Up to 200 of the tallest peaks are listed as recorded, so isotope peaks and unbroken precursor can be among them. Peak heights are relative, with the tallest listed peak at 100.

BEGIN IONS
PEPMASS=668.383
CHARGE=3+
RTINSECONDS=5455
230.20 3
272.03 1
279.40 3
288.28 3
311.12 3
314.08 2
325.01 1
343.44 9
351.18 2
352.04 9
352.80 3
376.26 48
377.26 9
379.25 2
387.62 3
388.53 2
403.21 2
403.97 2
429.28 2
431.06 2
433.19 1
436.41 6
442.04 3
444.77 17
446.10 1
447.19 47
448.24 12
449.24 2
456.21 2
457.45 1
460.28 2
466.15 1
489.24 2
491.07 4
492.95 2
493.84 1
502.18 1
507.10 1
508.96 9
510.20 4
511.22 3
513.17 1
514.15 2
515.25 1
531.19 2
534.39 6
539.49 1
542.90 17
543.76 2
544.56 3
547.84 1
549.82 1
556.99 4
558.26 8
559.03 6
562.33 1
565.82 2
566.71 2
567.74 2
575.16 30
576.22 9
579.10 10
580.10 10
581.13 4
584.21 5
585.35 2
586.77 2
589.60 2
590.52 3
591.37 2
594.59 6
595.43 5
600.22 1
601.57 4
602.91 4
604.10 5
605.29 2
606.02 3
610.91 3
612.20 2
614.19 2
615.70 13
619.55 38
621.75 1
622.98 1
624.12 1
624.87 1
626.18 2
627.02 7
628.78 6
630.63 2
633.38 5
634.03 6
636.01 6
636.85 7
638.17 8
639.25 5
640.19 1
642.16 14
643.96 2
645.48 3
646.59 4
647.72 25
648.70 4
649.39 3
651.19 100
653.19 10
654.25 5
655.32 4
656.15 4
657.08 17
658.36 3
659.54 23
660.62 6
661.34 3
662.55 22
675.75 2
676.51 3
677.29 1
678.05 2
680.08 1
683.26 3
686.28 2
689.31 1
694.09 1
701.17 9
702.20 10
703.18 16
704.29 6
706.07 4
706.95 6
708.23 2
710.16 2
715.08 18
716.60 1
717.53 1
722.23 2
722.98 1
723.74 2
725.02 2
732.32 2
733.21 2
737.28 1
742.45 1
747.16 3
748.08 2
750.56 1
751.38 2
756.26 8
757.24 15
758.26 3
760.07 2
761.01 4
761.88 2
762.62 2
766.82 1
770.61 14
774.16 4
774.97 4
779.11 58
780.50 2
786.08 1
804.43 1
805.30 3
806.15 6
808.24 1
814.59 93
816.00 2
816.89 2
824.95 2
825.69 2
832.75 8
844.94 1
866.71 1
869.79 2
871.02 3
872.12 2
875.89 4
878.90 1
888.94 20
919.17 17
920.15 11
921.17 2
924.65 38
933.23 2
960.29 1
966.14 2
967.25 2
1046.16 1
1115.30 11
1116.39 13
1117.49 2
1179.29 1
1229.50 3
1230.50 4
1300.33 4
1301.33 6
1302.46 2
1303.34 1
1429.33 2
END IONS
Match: (+229.16)-LLQYGDPVNAQQAK(+229.16) [very high]
Modifications: a TMT 6/10/11-plex tag on the N-terminus and a TMT 6/10/11-plex tag on K14
Molecular formula: C84[13C]8H149N21[15N]2O26
Calculated mass: 2002.1253 Da
Share of listed intensity explained: 49%
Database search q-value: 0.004
Source protein: Polypyrimidine tract-binding protein 2 (Ptbp2, Q91Z31)
Location: 222-235
Precursor neutral mass: 2002.127 Da
Stretches of unproven order: L1-L2, G5-D6
Peak assignments:
m/z 352.04: y4++
m/z 376.26: y1
m/z 377.26: y1 iso1
m/z 444.77: y6++
m/z 447.19: y2
m/z 448.24: y2 iso1
m/z 456.21: b2
m/z 508.96: b7++
m/z 542.90: y8++
m/z 558.26: b8++ or y3-NH3
m/z 575.16: y3
m/z 576.22: y3 iso1
m/z 584.21: b3
m/z 585.35: b3 iso1
m/z 615.70: b9++
m/z 628.78: y10++
m/z 651.19: b10++
m/z 662.55: prec-H2O+++
m/z 703.18: y4
m/z 704.29: y4 iso1
m/z 715.08: b11++
m/z 756.26: y5-H2O
m/z 757.24: y5-NH3
m/z 758.26: y5-NH3 iso1
m/z 779.11: b12++
m/z 814.59: b13++
m/z 919.17: b6
m/z 920.15: b6 iso1
m/z 1115.30: b8
m/z 1229.50: b9

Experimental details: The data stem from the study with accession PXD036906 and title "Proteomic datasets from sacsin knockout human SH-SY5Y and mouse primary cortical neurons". Organism of origin: Mus musculus. Proteins were cut into peptides with trypsin. The spectra were recorded with CID fragmentation. Fragment m/z values are accurate only to about 0.5.